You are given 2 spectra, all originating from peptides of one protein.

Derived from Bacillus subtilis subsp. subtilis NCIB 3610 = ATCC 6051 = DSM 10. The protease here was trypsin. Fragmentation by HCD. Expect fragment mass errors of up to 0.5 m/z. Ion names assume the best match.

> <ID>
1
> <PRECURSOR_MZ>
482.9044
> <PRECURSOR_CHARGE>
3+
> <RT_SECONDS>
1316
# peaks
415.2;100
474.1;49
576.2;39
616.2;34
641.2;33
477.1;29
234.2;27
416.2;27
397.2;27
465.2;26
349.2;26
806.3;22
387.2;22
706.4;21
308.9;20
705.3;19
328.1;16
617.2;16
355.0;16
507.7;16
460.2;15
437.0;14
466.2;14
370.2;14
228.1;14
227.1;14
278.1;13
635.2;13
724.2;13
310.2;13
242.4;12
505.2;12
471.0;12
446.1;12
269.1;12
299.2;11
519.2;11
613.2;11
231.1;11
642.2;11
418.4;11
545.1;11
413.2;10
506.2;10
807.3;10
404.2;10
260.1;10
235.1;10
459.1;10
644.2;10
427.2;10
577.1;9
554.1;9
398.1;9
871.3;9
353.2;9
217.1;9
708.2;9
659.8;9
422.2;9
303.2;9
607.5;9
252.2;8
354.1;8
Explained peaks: 278.1 y2 +MK, 349.2 y3 +A, 477.1 y4 +Q, 576.2 y5 +V, 705.3 y6 +E, 353.2 y6²⁺, 806.3 y7 +T, 328.1 b3 +RNG, 415.2 b4 +S, 641.2 b6 +PE, 871.3 b8 +TE, 260.1 y2-H2O, 459.1 y4-H2O or y8-H2O²⁺, 416.2 b4+i, 577.1 y5+i, 642.2 b6+i, 807.3 y7+i
Leading candidate: RNGSPETEVQAMK, 99%

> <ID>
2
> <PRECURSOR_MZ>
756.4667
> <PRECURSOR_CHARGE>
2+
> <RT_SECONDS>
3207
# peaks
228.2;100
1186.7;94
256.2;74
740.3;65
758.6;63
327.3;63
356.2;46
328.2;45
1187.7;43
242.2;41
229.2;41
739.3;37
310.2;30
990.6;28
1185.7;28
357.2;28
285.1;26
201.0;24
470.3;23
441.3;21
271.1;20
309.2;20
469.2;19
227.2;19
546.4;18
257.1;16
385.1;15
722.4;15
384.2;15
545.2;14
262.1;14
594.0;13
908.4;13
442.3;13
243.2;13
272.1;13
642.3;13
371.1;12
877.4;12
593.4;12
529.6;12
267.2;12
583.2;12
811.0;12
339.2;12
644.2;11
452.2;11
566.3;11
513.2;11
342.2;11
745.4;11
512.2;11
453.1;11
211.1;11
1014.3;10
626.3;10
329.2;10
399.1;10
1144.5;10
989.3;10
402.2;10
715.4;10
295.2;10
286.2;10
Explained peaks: 262.1 y2 +DK, 745.4 y7, 1185.7 y11, 593.4 y11²⁺, 228.2 b2 +VK, 327.3 b3 +V, 470.3 y4-H2O, 211.1 b2-NH3, 309.2 b3-H2O, 310.2 b3-NH3, 545.2 y5 or y10²⁺
Leading candidate: VKVPVLMSIGLIDK, 99%

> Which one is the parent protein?
Cephalosporin-C deacetylase (cah, P94388).

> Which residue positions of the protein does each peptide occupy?
RNGSPETEVQAMK (231-243), VKVPVLMSIGLIDK (257-270).

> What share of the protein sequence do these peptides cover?
The peptides include 27 of the 318 residues of the protein (8%).